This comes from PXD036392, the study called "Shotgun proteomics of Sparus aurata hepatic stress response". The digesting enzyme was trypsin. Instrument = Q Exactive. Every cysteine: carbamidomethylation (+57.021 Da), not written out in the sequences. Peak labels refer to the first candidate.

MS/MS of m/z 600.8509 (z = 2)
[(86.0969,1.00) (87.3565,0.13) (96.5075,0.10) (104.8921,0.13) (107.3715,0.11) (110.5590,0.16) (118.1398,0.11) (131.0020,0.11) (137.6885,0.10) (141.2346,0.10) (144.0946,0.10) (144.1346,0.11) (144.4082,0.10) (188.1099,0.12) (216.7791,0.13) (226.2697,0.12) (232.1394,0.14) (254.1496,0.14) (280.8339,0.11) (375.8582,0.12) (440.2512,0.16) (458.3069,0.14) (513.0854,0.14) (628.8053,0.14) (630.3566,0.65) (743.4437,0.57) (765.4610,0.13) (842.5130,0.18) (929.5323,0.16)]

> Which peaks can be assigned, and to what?
y2 (232.1394), y4 (458.3069), y6 (630.3566), y7 (743.4437), y8 (842.5130), y9 (929.5323), b3-H2O (254.1496), b5-H2O (440.2512), immonium L/I (86.0969)

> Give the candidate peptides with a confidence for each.
ASLSVLGDILGR, probability 0.99

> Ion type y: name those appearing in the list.
y2, y4, y6, y7, y8 and y9.